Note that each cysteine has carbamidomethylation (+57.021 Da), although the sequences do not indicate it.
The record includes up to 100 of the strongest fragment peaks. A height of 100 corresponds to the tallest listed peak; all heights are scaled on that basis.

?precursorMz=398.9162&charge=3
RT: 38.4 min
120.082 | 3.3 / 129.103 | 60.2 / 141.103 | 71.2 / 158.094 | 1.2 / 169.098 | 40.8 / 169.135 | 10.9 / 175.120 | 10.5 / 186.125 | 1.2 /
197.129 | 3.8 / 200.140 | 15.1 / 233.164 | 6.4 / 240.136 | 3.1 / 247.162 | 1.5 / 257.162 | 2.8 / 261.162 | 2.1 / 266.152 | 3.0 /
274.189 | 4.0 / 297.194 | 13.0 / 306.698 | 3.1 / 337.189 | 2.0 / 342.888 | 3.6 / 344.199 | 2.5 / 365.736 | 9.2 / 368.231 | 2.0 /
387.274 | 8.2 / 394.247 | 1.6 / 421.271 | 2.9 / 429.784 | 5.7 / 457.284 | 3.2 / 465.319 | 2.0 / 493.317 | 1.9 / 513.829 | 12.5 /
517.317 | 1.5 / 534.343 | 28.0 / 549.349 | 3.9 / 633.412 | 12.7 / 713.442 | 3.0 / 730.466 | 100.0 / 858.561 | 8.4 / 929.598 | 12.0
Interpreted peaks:
175.12  y1 +R
274.19  y2 +V
387.27  y3 +L
534.34  y4 +F
633.41  y5 +V
730.47  y6 +P
365.74  y6++
858.56  y7 +K
429.78  y7++
929.60  y8 +A
513.83  y9++ +P
342.89  y9+++
549.35  y10++ +A
169.10  b2 +PA
266.15  b3 +P
337.19  b4 +A
158.09  y1-NH3
257.16  y2-NH3
517.32  y4-NH3
713.44  y6-NH3
421.27  y7-NH3++
141.10  a2
169.14  int(PV-CO)
197.13  int(PV)
200.14  int(AK)
233.16  int(FL-CO)
240.14  int(APA)
261.16  int(FL)
297.19  int(PAK)
344.20  int(PVF)
368.23  int(APAK)
394.25  int(PAKP)
457.28  int(PVFL)
493.32  int(PAKPV)
120.08  Imm-F
Candidates, best first:
* PAPAKPVFLVR: 0.99
Formula: C58H95N15O12
Theoretical neutral mass: 1193.7285 Da
Backbone bonds with an ion: 10 of 10
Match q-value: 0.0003
Source protein: Paired amphipathic helix protein Sin3a-like (LOC113506650, A0A7E5WWP7)
Location: 781-791
Measured neutral mass: 1193.727 Da
Termini: one end was not made by the enzyme

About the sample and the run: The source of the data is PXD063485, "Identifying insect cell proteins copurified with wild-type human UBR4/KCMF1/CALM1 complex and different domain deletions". organism=Trichoplusia ni. The protease used was trypsin. Instrument used: Orbitrap Exploris 480. Fragmentation used: HCD.